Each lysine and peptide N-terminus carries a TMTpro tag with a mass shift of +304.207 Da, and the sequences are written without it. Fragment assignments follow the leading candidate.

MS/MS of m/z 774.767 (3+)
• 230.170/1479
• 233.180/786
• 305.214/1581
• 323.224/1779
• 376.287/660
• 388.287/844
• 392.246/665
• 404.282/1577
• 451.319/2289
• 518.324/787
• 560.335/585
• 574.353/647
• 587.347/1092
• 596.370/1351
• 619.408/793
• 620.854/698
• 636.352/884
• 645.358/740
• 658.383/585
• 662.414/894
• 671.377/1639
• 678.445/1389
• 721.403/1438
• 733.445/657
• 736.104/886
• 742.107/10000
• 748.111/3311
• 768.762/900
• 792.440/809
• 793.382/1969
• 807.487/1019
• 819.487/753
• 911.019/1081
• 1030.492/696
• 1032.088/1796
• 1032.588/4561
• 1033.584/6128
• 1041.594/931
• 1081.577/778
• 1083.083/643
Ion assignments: y1 +K 451.319, y4 +GGL 678.445, y5 +E 807.487, y7 +PE 1033.584, y8 2+ +K 733.445, y10 2+ +AT 819.487, b1 +V 404.282, b2 +N 518.324, b6 2+ 645.358, y12-H3PO4 2+ 911.019, b3-H3PO4 587.347, b4-H3PO4 658.383, b6-H3PO4 2+ 596.370, b6-H2O 2+ 636.352, a1 376.287, p-H3PO4 3+ 742.107, p-H2O 3+ 768.762, whole tag 305.214
Match: VNS[Phospho]ATKPEEGGLK (95%)
Chemical formula: C80[13C]21H172N19[15N]6O33P; Calculated mass: 2321.2814 Da; Matched intensity: 54%; Bonds covered: 8 of 12

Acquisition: Experimental condition: fraction: 1. Proteolysis was carried out with trypsin. Which fragmentation method? HCD.